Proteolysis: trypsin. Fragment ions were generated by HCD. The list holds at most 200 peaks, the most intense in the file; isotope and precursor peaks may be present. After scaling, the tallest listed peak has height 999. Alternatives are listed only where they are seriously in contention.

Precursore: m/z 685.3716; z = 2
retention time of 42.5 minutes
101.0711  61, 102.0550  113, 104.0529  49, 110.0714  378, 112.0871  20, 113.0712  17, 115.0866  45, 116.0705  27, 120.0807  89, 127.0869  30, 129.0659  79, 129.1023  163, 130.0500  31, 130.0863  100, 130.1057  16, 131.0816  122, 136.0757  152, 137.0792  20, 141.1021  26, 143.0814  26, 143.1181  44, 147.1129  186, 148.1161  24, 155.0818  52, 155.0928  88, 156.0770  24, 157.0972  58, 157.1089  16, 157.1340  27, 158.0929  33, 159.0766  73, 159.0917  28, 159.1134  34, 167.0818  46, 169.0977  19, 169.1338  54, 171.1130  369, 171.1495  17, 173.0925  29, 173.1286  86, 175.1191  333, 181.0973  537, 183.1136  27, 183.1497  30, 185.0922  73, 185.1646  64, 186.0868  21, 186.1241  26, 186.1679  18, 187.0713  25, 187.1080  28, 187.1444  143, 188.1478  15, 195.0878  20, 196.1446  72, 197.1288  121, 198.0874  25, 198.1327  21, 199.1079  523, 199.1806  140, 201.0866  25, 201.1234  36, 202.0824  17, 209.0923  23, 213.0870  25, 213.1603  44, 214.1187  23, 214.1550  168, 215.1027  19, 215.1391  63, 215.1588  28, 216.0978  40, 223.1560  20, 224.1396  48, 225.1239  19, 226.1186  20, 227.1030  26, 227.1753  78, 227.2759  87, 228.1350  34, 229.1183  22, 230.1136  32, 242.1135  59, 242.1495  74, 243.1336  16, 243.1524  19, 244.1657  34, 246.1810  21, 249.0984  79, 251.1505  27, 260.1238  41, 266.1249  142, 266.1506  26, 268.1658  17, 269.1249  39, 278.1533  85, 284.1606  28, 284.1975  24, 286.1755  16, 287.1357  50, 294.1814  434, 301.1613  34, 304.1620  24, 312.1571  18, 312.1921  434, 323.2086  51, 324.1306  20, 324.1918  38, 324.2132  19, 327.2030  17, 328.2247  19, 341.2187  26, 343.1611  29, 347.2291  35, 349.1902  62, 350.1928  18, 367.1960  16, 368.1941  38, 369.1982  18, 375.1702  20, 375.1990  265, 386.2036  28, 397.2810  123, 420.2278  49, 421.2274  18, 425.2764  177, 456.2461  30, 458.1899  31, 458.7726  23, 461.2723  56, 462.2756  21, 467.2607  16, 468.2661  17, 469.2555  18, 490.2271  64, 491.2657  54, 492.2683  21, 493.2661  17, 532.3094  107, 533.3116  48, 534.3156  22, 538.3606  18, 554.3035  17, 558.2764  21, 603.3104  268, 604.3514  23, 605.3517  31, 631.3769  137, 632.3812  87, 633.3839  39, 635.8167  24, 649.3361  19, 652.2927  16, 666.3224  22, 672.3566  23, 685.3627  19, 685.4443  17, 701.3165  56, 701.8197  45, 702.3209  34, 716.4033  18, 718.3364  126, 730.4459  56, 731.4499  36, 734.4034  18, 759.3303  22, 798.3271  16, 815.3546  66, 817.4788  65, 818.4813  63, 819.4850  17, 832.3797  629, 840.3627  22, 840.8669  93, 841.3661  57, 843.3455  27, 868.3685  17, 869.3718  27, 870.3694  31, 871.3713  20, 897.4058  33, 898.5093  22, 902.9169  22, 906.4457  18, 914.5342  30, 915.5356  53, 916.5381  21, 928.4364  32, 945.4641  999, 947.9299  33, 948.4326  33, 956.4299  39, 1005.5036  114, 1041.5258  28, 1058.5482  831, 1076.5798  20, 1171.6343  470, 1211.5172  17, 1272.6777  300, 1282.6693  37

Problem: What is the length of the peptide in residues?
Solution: It has 12 residues.

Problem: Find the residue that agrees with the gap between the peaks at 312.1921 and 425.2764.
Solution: The residue matching the gap of 113.0843 is leucine or isoleucine (L/I), residue mass 113.0841.

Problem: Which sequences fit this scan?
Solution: PTIIINDLDAER
Estimated confidence: 0.99
Alternatives: nothing close

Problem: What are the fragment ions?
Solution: imm(E) (102.0550); imm(R-NH3) (112.0871); y1-H2O (157.1089); y1-NH3 (158.0929); int DA-CO (159.0766); a2 (171.1130); int AE-CO (173.0925); y1 (175.1191); b2-H2O (181.0973); int DA (187.0713); int TI-CO (187.1444); int TI-CO M+1 (188.1478); int TI-H2O (197.1288); int TI-H2O M+1 (198.1327); b2 (199.1079); int II-CO (199.1806); int AE (201.0866); int DL-CO (201.1234); int TI (215.1391); int II (227.1753); int IN (228.1350); int DL (229.1183); a3 (284.1975); y2-NH3 (287.1357); b3-H2O (294.1814); y2 (304.1620); b3 (312.1921); int TII (328.2247); int IIN (341.2187); int IND (343.1611); y3 (375.1990); a4 (397.2810); b4 (425.2764); int IIND (456.2461); int NDLD (458.1899); y4 (490.2271); b5 (538.3606); y5 (603.3104); y6-NH3 (701.3165); y6-NH3 M+1 (702.3209); y6 (718.3364); y7-NH3 (815.3546); y7 (832.3797); y8-NH3 (928.4364); y8 (945.4641); y9-NH3 (1041.5258); y9 (1058.5482); y10 (1171.6343); y11 (1272.6777)

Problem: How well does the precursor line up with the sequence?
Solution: The theoretical value, m/z 685.3697, yields a relative error of +2.7 ppm.